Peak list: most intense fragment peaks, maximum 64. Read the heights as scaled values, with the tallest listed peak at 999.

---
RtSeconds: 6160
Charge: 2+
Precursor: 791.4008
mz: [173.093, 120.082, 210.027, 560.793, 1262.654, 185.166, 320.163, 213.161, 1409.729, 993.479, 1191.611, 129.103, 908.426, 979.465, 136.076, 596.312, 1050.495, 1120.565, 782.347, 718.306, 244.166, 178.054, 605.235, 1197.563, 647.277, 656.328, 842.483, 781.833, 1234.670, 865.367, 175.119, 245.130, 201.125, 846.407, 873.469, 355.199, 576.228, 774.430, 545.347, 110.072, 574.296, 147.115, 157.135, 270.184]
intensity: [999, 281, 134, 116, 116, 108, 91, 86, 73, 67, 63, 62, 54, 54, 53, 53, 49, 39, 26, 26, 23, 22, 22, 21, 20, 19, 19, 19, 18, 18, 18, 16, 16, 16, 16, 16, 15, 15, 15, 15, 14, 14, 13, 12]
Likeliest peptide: IVGFKPEAYDAAFPG - confident
Elemental formula: C76H108N16O21
Calculated monoisotopic mass: 1580.7875 Da
Error: -0.3 ppm
Backbone bonds with an ion: 8 of 14
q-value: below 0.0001
Precursor neutral mass: 1580.787 Da
Order not fixed by the main ion series: I1-V2, F4-K5, P6-A8, Y9-D10, P14-G15
Annotated peaks: imm F = 120.082; imm Y = 136.076; y2 = 173.093; a2 = 185.166; b2 = 213.161; int FP = 245.130; b3 = 270.184; y3 = 320.163; int KPE = 355.199; b5 = 545.347; b10 2+ = 560.793; b11 2+ = 596.312; int PEAYDA = 647.277; b8 = 842.483; b10 = 1120.565; b11 = 1191.611; b12 = 1262.654; b13 = 1409.729

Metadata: The peptides result from digestion with trypsin. The peptides were measured on Q Exactive.